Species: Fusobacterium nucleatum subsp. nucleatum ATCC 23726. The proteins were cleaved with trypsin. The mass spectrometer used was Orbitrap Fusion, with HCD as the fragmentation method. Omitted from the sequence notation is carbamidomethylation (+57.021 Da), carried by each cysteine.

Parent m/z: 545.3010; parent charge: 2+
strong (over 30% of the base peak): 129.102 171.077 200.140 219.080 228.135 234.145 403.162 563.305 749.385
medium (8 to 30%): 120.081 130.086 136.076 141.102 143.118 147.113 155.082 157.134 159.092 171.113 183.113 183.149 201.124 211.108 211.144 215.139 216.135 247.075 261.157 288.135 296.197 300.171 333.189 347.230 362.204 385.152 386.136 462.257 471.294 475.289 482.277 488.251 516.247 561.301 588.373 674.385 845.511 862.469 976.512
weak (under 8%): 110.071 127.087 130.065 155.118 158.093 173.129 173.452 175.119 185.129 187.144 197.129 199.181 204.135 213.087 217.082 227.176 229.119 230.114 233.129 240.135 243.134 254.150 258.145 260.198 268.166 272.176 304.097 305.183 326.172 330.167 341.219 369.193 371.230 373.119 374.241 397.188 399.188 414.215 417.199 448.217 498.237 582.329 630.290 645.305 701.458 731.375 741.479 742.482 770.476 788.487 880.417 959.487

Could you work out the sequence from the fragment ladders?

Taking the precursor at m/z 545.3010 with its charge of 2+, we get a neutral mass of 1088.587 Da.

The y series goes from the C-terminus, and its starting value is water plus a proton (19.018):
y1 147.113: +128.095 = K
y2 234.145: +87.032 = S
y3 347.230: +113.085 = L/I
y4 462.257: +115.027 = D
y5 563.305: +101.048 = T
y6 749.385: +186.080 = W
y7 862.469: +113.084 = L/I
y8 976.512: +114.043 = N
End of the y ladder to MH+: 113.08 = L/I

b ladder from the N-terminus, baseline proton = 1.007:
b2 228.135: +227.128 = a mass that would fit A + R, or L/I + N, or Q + V
b3 341.219: +113.084 = L/I

Peptide: INIWTDISK | calculated mass: 1088.587 Da. The ladders do not distinguish L from I.

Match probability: 0.99
Annotated peaks: 129.10 [y1-H2O], 130.09 [y1-NH3], 147.11 [y1], 159.09 [immonium W], 173.13 [IS-CO internal], 183.11 [IS-H2O internal], 200.14 [a2], 201.12 [IS internal], 211.11 [b2-NH3], 216.14 [y2-H2O], 217.08 [TD internal], 228.14 [b2], 229.12 [DI internal], 234.15 [y2], 272.18 [IW-CO internal], 288.14 [WT internal], 300.17 [IW internal], 330.17 [TDI internal], 341.22 [b3], 347.23 [y3], 385.15 [WTD-H2O internal], 403.16 [WTD internal], 414.22 [NIW internal], 417.20 [TDIS internal], 462.26 [y4], 516.25 [IWTD internal], 563.31 [y5], 731.38 [y6-H2O], 749.39 [y6], 862.47 [y7], 959.49 [y8-NH3], 976.51 [y8]
Likely co-fragmented peptide: DMGSILLGASK [z=2] - 247.08 [b2], 304.10 [b3], 305.18 [y3], 362.20 [y4], 475.29 [y5], 588.37 [y6], 701.46 [y7], 788.49 [y8], 845.51 [y9]